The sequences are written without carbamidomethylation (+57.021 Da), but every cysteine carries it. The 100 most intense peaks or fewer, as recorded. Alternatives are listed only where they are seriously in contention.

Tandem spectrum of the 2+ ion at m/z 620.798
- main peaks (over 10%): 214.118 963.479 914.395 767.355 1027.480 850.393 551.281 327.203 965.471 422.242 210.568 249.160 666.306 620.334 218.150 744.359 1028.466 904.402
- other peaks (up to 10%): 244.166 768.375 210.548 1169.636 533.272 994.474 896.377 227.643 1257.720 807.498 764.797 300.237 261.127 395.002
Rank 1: NVLM[Oxidation]TDEGFAK (0.99)
Bond coverage: 7 of 10
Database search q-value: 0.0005
Protein match: Protein translocase subunit SecA (secA, B1XL02)
Protein positions: 269-279
What each peak is:
  214.118 b2
  218.150 y2
  261.127 LM[Oxidation] internal
  327.203 b3
  422.242 y4
  533.272 y5-H2O
  551.281 y5
  666.306 y6
  767.355 y7
  850.393 y8-CH4SO
  896.377 y8-H2O
  914.395 y8
  963.479 y9-CH4SO
  1027.480 y9

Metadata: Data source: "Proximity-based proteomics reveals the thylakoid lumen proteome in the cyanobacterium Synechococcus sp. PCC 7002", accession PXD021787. Organisms in this study: Synechococcus sp. and Picosynechococcus sp. PCC 7002. Digest: trypsin. Mass spectrometer used: Q Exactive HF-X. Where isotope peaks gave a fragment's charge, it was converted to its singly charged m/z.